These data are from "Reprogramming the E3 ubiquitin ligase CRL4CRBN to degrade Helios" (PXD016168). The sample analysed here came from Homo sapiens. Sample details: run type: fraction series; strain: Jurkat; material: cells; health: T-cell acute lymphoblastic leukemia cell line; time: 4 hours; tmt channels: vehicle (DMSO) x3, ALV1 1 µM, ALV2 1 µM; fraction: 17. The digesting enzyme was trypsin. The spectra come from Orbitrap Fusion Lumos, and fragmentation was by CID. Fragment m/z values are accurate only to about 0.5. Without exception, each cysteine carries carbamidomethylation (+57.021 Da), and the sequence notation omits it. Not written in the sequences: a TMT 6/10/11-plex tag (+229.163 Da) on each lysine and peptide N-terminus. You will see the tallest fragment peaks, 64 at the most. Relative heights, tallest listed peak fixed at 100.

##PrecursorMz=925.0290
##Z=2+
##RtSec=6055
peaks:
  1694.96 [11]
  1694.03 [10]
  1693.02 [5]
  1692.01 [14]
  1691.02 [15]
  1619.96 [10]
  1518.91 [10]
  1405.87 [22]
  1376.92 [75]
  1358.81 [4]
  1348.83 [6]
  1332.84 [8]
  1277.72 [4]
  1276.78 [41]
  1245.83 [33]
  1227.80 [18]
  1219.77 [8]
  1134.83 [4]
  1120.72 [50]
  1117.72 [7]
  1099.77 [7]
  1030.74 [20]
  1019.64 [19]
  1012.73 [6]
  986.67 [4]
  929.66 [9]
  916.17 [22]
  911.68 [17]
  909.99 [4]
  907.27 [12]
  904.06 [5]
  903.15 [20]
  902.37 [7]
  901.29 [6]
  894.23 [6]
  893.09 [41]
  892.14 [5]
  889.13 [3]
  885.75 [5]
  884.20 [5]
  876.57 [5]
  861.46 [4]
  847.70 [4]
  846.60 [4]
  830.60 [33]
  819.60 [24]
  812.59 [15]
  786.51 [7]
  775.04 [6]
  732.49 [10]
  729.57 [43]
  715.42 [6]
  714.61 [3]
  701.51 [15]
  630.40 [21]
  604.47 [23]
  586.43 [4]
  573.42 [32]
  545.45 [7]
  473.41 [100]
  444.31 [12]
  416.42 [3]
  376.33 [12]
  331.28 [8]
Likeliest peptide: TIEGVTVTSQMPK
Confidence in the match: 99%
Modified residues: only the fixed ones | Bonds covered: 12 of 12 | Species: Homo sapiens
Peaks accounted for: b1 at 331.28, y1 at 376.33, a2 at 416.42, b2 at 444.31, y2 at 473.41, a3 at 545.45, b3 at 573.42, y3-H2O at 586.43, y3 at 604.47, b4 at 630.40, a5 at 701.51, y4-H2O at 714.61, y4-NH3 at 715.42, b5 at 729.57, y4 at 732.49, b6-H2O at 812.59, y5 at 819.60, b6 at 830.60, b7-H2O at 911.68, p-H2O++ at 916.17, b7 at 929.66, b8-H2O at 1012.73, y7 at 1019.64, b8 at 1030.74, b9-H2O at 1099.77, b9 at 1117.72, y8 at 1120.72, y9 at 1219.77, b10-H2O at 1227.80, b10 at 1245.83, y10 at 1276.78, y10 isotope at 1277.72, a11 at 1348.83, b11-H2O at 1358.81, b11 at 1376.92, y11 at 1405.87, y12 at 1518.91